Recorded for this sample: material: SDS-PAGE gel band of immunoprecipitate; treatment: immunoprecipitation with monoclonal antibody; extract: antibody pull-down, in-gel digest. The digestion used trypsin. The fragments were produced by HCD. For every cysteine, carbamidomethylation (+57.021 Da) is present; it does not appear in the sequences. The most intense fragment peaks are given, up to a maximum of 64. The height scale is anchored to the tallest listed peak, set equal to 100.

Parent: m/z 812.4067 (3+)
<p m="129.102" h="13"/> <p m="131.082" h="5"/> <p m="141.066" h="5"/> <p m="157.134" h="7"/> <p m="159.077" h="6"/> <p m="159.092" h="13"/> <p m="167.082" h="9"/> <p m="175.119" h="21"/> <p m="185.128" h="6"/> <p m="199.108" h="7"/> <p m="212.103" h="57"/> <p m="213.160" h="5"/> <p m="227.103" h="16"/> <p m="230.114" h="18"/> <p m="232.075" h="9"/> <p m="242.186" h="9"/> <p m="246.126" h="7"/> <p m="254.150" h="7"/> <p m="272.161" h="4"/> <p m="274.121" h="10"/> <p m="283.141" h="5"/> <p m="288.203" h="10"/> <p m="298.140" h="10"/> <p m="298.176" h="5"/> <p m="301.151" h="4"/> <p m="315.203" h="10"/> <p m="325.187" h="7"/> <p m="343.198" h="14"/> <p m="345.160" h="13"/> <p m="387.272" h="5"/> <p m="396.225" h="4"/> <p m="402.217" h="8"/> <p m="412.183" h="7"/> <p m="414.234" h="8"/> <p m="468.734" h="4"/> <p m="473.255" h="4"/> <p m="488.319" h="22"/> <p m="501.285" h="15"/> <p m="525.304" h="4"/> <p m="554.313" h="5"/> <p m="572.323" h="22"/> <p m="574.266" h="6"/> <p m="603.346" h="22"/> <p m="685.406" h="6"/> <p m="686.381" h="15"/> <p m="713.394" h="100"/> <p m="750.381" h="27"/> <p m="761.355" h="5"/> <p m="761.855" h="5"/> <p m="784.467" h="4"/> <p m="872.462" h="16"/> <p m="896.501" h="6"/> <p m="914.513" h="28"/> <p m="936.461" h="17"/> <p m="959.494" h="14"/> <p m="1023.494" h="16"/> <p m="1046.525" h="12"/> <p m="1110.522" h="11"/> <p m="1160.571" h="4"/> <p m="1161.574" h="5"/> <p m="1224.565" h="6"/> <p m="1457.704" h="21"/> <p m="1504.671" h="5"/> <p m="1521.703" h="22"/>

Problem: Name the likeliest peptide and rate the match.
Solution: ASALACLKVPEANSSWM[Oxidation]DTVIR
Estimated confidence: 0.99

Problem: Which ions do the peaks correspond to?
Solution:
b3-H2O	212.103
b9	914.513
y6	750.381
y13	1521.703
y4	488.319
y5	603.346
y13-CH4SO	1457.704
y1	175.119
b3	230.114
y7	936.461
y7-CH4SO	872.462
internal PE	227.103
y8	1023.494
y6-CH4SO	686.381
internal CLKV	501.285
y8-CH4SO	959.494
b4	343.198
immonium W	159.092
internal LAC	345.160
y9-CH4SO	1046.525
y9	1110.522
internal CL	274.121
internal PEA	298.140
y2	288.203
a4	315.203
internal AC	232.075
internal LK	242.186
internal CLK	402.217
b5	414.234
internal CL-CO	246.126
internal SAL-H2O	254.150
internal PE-CO	199.108
internal PEAN	412.183
b4-H2O	325.187
internal AL-CO	157.134
b2	159.077
b9-H2O	896.501
internal AL	185.128
y10	1224.565
b6	574.266
y13-NH3	1504.671
y13++ isotope	761.855
y3	387.272
internal VI	213.160
y13++	761.355
y10-CH4SO isotope	1161.574
a2	131.082
b2-H2O	141.066
y10-CH4SO	1160.571
internal ACLK	473.255
b5-H2O	396.225
y7++	468.734
internal SAL	272.161

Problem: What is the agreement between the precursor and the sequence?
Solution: Calculated m/z: 812.4068; error: -0.1 ppm.

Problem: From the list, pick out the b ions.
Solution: b2, b3, b4, b5, b6 and b9.

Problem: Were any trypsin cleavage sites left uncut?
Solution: 1, C-terminal to K8.